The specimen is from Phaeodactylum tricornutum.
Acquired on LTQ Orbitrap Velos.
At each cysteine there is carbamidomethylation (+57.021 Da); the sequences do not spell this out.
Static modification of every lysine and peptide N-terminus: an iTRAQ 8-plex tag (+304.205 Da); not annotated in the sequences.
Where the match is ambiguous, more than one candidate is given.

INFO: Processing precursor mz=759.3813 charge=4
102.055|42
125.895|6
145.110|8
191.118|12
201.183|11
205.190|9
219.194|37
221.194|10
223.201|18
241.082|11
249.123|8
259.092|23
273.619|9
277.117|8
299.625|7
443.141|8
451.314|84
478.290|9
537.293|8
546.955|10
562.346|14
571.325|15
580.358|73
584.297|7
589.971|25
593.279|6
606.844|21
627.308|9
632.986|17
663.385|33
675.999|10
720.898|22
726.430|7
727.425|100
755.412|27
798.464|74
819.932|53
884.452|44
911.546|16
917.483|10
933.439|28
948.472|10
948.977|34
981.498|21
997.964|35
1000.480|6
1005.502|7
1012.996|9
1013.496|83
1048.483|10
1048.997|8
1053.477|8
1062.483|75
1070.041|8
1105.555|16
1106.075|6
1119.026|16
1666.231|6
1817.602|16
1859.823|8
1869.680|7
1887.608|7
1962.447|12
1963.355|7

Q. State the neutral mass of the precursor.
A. 3033.496 Da, obtained as 4 × (m/z − 1.00728).

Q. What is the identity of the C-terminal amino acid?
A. Lysine, i.e. K.

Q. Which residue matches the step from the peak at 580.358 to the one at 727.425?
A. It works out to 147.067, which fits phenylalanine (F) (residue mass 147.068).

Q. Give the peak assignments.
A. y1+ (451.314); y2+ (580.358); y3+ (727.425); y4+ (798.464); y5+ (911.546); b3++ (478.290); b5++ (571.325); b6++ (606.844); b7++ (663.385); b8++ (720.898); b11++ (933.439); b12++ (997.964); b13++ (1062.483); b14++ (1119.026); y2-H2O+ (562.346); b9-H3PO4++ (755.412); b10-H3PO4++ (819.932); b11-H3PO4++ (884.452); b12-H3PO4++ (948.977); b13-H3PO4++ (1013.496); b13-H2O++ (1053.477); b14-H3PO4++ (1070.041); b15-H3PO4++ (1105.555); EE-H2O internal (241.082); FE-CO internal (249.123); EE internal (259.092); FE internal (277.117); immonium E (102.055); b15-H3PO4++ isotope (1106.075)

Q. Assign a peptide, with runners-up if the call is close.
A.
  M(ox)KAGEALDS(ph)EEEELAFEK (confidence 99%)

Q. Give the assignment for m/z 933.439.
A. At m/z 933.439: b11++, corresponding to the first 11 residues (MKAGEALDSEE), charge 2+.